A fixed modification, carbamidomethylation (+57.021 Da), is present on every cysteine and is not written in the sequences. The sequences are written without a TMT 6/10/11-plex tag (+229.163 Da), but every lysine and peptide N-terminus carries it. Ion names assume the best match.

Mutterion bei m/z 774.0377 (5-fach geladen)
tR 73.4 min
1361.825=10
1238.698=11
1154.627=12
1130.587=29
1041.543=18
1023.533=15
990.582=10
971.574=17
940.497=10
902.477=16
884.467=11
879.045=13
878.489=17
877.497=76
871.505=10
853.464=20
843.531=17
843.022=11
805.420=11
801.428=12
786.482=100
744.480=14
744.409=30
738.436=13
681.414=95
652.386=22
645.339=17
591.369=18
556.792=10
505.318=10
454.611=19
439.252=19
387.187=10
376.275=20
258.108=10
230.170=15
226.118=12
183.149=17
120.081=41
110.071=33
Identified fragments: 376.275 -> y1; 1361.825 -> y11; 681.414 -> y11++; 454.611 -> y11+++; 786.482 -> y13++; 843.022 -> y14++; 971.574 -> y17++; 591.369 -> b3; 738.436 -> b4; 853.464 -> b5; 940.497 -> b6; 1041.543 -> b7; 1154.627 -> b8; 1023.533 -> b7-H2O; 226.118 -> internal-PGA; 258.108 -> internal-GEA; 110.071 -> H immonium; 120.081 -> F immonium; 230.170 -> whole tag; 843.531 -> y14++ isotope
Putative peptide: LTFFN[Deamidated]STLNTSGLVAQGEALPIPGAHRPGLVTK (fairly confident)
Mods: deamidation on N5
Precursor error: +0.4 ppm
Bonds covered: 11 of 32
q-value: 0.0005
Protein match: Cytosolic 10-formyltetrahydrofolate dehydrogenase (Aldh1l1, Q8R0Y6)
Residues: 242-274
Order not shown by the fragments: L1-F3, N9-Q16, G17-A19, P21-I22, P23-T32

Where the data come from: This one is from Mus musculus. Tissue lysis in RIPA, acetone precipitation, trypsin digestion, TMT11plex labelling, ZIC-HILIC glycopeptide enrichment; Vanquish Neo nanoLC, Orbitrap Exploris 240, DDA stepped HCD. The sample: strain: C57BL/6N; sex: male and female mixed in TMT set. The enzyme used for digestion was trypsin. Which instrument and fragmentation? Orbitrap Exploris 240 and HCD.